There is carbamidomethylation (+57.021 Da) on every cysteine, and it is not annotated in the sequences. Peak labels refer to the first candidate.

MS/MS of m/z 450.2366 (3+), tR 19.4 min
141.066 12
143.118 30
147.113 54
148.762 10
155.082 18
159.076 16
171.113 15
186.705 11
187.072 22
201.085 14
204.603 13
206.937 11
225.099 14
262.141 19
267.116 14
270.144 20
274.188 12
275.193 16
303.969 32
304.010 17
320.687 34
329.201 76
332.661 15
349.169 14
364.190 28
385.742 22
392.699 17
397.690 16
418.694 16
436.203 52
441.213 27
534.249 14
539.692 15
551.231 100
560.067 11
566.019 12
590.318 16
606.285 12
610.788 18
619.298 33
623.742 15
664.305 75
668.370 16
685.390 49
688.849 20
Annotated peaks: 147.11 (y1), 262.14 (y2), 267.12 (y5-H2O^2), 332.66 (y6^2), 349.17 (y3), 436.20 (y4), 551.23 (y5), 664.31 (y6), 668.37 (b6-NH3), 685.39 (b6)
Suggested sequence: KKEEGIIDSSDK [near certain, 99%]
Mods: none
Molecular formula: C56H97N15O23
Precursor mass error: -0.2 ppm
Explained intensity: 37%
Bonds covered: 6 of 11
Protein: Eukaryotic translation initiation factor 5 (EIF5, F1N0F7)
Residues: 248-259
Precursor neutral mass: 1347.688 Da
Order not shown by the fragments: K1-I6

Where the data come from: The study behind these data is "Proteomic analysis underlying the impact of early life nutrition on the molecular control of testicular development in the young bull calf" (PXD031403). The biological source of the sample is Bos taurus. Sample conditions: material: testes parenchyma. Peptides were produced with trypsin as the protease. The spectra come from Q Exactive, and fragmentation was by HCD.